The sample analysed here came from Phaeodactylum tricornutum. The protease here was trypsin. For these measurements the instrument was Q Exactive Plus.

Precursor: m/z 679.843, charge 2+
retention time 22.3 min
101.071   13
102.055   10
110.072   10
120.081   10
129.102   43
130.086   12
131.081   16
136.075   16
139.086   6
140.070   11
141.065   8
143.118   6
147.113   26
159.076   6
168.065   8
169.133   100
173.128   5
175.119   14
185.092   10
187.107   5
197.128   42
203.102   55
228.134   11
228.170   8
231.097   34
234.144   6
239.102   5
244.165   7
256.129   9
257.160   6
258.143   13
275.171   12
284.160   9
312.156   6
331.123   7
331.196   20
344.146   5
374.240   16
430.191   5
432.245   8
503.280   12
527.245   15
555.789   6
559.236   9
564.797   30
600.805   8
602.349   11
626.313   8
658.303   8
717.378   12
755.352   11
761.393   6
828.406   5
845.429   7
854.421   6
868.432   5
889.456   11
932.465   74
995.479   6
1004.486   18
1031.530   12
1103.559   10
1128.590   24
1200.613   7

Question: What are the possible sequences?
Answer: TEPVSQDVEVQK [secure]

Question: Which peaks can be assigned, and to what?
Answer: imm. Q 101.071; imm. E 102.055; y1-H2O+ 129.102; y1-NH3+ 130.086; y1+ 147.113; a2+ 203.102; b2+ 231.097; y2-H2O+ 257.160; y2-NH3+ 258.143; y2+ 275.171; int(PVS) 284.160; int(SQD) 331.123; int(DVE) 344.146; y3+ 374.240; int(VSQD) 430.191; y4+ 503.280; int(PVSQD) 527.245; y10-H2O++ 555.789; y10++ 564.797; y5+ 602.349; int(PVSQDV) 626.313; y6+ 717.378; y7-NH3+ 828.406; y7+ 845.429; y8+ 932.465; y9+ 1031.530; y10+ 1128.590

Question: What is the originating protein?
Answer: Uncharacterized protein (PTTT1_LOCUS19151, A0A8J9X2U3), residues 407 to 418.